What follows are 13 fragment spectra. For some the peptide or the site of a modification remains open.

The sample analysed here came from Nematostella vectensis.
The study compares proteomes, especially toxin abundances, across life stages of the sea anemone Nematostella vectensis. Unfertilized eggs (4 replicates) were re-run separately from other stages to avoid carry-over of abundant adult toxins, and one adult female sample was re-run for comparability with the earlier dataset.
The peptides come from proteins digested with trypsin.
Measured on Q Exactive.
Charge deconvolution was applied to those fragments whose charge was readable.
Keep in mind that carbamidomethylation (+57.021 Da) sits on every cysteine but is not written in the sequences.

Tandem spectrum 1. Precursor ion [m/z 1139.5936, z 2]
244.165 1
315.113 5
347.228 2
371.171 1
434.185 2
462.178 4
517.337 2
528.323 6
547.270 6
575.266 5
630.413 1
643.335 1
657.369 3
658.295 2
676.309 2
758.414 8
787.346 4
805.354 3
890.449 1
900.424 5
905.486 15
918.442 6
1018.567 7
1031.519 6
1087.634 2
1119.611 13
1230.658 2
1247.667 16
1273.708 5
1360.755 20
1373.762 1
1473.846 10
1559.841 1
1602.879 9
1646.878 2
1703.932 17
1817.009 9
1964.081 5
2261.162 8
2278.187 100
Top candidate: no peptide assigned

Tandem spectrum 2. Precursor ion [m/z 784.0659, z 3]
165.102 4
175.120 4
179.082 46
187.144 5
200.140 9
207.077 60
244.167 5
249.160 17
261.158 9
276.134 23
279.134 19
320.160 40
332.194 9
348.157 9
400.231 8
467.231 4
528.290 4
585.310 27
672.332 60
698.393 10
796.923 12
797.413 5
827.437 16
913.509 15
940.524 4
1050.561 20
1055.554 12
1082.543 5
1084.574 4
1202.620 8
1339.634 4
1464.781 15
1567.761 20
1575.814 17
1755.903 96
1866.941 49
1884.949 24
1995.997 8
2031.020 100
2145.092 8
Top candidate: no peptide assigned

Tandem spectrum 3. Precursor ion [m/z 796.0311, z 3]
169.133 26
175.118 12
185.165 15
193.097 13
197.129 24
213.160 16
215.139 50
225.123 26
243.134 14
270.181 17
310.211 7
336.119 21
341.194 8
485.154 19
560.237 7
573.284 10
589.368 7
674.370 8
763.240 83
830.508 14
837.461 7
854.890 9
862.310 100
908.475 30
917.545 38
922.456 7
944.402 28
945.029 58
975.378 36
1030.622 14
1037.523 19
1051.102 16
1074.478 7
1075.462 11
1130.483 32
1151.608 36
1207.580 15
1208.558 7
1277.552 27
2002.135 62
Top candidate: not identified

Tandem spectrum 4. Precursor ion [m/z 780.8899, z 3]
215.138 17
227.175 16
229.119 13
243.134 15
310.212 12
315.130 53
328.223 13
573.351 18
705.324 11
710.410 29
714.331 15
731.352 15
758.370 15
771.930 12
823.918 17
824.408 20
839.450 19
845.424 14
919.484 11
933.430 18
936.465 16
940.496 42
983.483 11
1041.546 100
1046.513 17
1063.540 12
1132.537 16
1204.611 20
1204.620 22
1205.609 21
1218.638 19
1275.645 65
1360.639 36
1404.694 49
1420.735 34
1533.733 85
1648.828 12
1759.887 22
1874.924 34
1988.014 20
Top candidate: none found

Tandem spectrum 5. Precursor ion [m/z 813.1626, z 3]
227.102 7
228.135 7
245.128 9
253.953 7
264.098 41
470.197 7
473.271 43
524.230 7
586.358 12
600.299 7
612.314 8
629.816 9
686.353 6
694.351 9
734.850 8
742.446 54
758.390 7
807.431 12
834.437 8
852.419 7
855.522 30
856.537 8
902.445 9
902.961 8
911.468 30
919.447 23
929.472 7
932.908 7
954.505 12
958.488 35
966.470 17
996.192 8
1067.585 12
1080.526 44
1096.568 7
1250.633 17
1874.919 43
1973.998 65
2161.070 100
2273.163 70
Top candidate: unidentified

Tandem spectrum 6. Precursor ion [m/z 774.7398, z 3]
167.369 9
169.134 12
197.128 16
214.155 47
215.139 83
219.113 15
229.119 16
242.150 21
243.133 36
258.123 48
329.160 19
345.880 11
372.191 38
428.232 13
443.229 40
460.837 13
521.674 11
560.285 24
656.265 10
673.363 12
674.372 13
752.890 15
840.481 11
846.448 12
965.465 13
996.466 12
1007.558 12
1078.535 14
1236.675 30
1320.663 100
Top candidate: unknown

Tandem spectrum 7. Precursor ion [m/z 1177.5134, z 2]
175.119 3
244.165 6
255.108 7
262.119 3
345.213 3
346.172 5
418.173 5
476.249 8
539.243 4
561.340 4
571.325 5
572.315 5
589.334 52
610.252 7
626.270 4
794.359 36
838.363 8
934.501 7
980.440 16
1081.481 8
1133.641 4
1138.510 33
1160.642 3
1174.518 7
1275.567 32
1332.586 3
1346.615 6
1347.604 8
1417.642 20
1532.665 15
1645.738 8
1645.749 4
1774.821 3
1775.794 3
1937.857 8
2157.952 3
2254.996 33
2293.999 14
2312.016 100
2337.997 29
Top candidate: unidentified

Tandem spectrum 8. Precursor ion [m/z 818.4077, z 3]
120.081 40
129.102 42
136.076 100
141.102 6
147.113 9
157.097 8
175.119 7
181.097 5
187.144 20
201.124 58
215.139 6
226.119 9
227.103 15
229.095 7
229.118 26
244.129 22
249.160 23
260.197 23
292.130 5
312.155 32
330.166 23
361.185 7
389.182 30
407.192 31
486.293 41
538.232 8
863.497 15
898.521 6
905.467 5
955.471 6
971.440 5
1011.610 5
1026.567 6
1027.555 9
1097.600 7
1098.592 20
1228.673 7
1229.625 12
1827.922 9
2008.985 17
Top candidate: unassigned

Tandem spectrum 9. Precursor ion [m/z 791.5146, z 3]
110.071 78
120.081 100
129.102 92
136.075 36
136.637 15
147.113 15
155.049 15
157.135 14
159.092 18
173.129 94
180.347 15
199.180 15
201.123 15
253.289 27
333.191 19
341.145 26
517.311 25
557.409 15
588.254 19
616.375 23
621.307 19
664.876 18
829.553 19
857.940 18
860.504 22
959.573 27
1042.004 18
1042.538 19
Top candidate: unidentified

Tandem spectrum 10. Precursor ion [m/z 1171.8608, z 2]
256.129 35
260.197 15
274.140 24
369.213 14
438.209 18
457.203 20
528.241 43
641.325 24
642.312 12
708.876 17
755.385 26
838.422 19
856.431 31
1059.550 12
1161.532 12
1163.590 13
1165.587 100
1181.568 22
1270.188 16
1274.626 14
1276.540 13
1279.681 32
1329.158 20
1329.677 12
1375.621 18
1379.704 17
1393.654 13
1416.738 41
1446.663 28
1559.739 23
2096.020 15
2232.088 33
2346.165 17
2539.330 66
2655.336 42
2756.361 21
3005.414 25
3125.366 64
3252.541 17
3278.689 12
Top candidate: not identified

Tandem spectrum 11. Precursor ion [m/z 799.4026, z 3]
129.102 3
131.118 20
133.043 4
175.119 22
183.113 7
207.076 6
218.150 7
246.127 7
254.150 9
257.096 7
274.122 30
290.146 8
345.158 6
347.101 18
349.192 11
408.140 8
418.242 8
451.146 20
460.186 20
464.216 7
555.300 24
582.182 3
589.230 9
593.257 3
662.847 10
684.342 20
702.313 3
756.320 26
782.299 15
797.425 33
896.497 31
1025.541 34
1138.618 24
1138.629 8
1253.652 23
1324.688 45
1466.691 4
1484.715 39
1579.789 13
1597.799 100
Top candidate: unassigned

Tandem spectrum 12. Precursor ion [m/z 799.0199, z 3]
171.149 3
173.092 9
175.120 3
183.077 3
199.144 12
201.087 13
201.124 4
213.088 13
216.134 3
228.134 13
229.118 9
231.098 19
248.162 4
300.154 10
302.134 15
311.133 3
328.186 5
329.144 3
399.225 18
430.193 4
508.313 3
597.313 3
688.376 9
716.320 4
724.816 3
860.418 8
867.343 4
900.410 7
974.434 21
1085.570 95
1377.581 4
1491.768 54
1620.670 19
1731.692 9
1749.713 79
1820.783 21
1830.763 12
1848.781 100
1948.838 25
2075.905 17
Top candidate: unknown

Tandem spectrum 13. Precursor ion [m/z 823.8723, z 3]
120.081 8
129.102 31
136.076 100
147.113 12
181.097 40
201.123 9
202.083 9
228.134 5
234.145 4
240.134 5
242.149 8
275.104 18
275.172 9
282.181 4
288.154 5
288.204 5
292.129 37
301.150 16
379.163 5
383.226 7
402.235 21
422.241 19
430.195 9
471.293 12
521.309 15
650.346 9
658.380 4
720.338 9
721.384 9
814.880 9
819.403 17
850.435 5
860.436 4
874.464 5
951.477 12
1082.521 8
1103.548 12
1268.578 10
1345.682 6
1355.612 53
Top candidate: no confident match